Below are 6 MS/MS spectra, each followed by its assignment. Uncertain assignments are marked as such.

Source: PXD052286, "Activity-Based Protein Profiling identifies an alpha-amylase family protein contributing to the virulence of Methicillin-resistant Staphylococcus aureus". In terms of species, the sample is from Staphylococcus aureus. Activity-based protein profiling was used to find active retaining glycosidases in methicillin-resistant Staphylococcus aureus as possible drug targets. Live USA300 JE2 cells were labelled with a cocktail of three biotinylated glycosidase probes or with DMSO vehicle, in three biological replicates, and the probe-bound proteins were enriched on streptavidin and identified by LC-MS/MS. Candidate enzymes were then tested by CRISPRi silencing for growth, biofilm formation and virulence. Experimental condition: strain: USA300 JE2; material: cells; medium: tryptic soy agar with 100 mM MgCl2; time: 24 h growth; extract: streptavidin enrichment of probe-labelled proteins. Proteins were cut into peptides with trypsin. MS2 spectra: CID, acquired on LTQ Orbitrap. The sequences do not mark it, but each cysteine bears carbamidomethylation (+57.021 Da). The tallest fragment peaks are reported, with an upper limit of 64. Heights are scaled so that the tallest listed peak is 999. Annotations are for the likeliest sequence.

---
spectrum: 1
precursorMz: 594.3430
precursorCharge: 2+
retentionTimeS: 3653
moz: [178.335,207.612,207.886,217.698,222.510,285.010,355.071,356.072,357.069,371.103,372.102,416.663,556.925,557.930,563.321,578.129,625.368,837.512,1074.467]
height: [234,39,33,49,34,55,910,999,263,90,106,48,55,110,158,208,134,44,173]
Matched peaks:
y6	563.32
b6	625.37
b8	837.51
Top hit: NILNAVLVGAGF
Estimated confidence: 60%
Runners-up: something else (40%)

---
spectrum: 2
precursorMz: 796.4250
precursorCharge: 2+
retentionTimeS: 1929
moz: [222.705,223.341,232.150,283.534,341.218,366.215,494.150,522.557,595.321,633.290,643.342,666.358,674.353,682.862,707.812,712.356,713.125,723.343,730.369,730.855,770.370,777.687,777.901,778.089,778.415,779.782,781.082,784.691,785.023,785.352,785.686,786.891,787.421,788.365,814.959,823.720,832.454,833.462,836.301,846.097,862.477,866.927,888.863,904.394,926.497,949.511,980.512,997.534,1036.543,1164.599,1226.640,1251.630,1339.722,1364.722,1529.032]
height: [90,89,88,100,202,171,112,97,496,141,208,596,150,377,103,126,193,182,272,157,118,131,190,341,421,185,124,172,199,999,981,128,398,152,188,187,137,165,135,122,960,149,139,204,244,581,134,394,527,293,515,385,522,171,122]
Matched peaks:
y8	862.48
y6	666.36
y9	949.51
y10	1036.54
b13	1339.72
b12	1226.64
y5	595.32
prec-H2O++	787.42
b10	997.53
y12	1251.63
y13++	682.86
y11	1164.60
b7	730.37
b9	926.50
b6	643.34
b3	341.22
y13	1364.72
y3	366.22
y13-NH3++	674.35
b10-NH3	980.51
b7-H2O	712.36
Top hit: NILSQSSPVATQIPH
Estimated confidence: 99%

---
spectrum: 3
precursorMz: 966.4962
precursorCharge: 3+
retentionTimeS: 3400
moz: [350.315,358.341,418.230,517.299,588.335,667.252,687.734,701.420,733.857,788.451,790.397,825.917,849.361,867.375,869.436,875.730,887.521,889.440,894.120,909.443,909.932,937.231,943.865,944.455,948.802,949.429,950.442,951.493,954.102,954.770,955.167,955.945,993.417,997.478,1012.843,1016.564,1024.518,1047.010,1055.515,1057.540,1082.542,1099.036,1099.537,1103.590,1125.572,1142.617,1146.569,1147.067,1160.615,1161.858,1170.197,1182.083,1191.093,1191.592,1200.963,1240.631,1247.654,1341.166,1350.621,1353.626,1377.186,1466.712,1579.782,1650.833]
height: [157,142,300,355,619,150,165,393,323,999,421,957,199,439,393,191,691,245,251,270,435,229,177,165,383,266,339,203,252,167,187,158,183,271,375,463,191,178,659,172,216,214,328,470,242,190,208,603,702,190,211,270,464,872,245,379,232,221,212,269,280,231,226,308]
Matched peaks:
y8	788.45
y12	1160.62
y9	887.52
y6	588.34
y11	1103.59
y10	1016.56
b8	867.38
y7	701.42
y5	517.30
b15	1650.83
y4	418.23
b12	1353.63
y13	1247.65
b13	1466.71
b14	1579.78
b8-H2O	849.36
Top hit: TVYGSEETPEFLLLASGSEVSLAVEAAK
Estimated confidence: 99%

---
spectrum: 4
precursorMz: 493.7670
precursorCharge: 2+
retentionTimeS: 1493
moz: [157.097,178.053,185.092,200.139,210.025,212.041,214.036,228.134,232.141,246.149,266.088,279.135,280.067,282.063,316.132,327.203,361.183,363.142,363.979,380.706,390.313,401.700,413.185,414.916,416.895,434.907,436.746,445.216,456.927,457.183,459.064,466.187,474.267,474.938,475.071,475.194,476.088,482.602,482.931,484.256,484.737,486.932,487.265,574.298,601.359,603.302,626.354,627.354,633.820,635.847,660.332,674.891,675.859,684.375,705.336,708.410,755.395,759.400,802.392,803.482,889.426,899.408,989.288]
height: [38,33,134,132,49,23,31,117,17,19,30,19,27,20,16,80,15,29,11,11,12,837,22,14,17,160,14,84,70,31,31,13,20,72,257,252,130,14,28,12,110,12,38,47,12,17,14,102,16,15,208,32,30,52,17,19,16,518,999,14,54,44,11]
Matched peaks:
y7	759.40
y6	660.33
a2	200.14
b2	228.13
b3	327.20
y4	474.27
y2	232.14
b7	755.40
y3	361.18
y8++	436.75
b6	626.35
Top hit: NIVGEIEGR
Estimated confidence: 99%

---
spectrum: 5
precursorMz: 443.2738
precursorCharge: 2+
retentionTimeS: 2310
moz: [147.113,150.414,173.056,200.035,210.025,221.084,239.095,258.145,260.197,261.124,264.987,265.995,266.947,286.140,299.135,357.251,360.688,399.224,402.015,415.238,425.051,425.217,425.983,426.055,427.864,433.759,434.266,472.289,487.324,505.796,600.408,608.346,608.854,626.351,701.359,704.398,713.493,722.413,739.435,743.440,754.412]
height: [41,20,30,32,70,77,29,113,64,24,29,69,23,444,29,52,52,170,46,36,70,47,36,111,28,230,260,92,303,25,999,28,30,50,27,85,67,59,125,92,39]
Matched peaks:
y5	600.41
b3	286.14
y4	487.32
prec-H2O++	434.27
b4	399.22
b7	739.44
a3	258.15
y6	713.49
y2	260.20
b7-NH3	722.41
y6++	357.25
b6	626.35
y1	147.11
b2	173.06
b6-H2O	608.35
Top hit: DGLINLIK
Estimated confidence: 40%
Runners-up: DGLINIIK (40%); DGLLINLK (20%)

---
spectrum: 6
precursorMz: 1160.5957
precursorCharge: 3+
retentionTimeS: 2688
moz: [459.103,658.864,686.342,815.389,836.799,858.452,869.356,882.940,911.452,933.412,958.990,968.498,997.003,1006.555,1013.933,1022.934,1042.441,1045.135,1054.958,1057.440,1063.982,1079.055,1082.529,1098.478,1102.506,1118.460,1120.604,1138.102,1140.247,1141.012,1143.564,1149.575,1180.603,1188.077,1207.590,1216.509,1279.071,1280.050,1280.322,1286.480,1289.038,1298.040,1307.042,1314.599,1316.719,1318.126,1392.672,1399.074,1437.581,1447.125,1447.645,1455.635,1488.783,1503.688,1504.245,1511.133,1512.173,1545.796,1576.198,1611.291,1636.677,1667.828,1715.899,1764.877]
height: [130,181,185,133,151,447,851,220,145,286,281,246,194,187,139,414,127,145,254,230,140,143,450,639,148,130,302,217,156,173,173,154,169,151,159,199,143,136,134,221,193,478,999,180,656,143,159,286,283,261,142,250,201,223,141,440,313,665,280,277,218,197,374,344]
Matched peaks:
y15	1545.80
y12	1316.72
b22++	1082.53
y17++	858.45
y17	1715.90
b17	1764.88
y10	1120.60
b19-H2O++	958.99
b17++	882.94
y14	1488.78
y9	1006.56
y12++	658.86
b11	1207.59
b13	1392.67
b18++	911.45
Top hit: EAVHQLTEEGIGQTTAVGIGGDPVNGTNFIDVLK
Estimated confidence: 90%